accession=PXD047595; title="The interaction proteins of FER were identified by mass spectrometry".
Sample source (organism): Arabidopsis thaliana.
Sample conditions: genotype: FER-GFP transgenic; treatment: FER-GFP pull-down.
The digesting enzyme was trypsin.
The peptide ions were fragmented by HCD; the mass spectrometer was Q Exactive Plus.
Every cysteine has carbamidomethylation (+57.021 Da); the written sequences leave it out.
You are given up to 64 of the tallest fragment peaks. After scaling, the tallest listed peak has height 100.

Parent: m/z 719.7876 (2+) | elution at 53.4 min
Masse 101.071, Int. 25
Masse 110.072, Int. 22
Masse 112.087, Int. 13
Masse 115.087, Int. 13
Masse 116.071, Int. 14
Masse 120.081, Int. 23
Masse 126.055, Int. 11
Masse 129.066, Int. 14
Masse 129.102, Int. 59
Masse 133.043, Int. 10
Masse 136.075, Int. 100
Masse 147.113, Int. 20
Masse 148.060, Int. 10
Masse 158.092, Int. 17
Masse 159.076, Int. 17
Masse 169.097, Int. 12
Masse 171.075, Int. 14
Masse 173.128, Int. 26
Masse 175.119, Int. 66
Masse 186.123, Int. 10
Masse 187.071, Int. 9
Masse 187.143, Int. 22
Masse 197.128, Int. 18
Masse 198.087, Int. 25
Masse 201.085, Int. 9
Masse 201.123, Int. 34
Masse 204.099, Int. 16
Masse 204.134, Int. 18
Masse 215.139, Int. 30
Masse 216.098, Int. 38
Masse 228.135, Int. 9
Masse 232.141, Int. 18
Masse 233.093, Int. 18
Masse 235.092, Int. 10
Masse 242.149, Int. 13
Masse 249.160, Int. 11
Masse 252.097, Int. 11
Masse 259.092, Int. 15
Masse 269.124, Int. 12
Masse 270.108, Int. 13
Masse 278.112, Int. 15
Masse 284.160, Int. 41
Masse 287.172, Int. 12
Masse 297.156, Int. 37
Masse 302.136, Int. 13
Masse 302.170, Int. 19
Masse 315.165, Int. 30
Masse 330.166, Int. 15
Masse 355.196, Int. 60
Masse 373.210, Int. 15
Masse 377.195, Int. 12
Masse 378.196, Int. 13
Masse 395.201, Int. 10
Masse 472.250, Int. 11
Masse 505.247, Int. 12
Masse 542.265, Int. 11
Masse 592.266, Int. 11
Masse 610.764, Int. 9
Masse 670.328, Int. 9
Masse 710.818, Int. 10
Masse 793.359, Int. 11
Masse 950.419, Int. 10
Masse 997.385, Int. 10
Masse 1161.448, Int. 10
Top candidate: YNSDCEQFYGR
Confidence in the match: 0.99
Other contenders: none close
Formula: C61H83N17O22S; Theoretical neutral mass: 1437.5619 Da; Precursor mass error: -0.9 ppm; Intensity explained: 27%; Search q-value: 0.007; Residues the ladder does not order: Y1-N2, S3-E6
Peak assignments: 136.075 Imm-Y, 175.119 y1, 101.071 Imm-Q, 120.081 Imm-F, 232.141 y2, 158.092 y1-NH3, 278.112 b2, 112.087 Imm-R-NH3, 377.195 y3-H2O, 542.265 y4, 395.201 y3, 1161.448 y9, 133.043 Imm-C(cam), 670.328 y5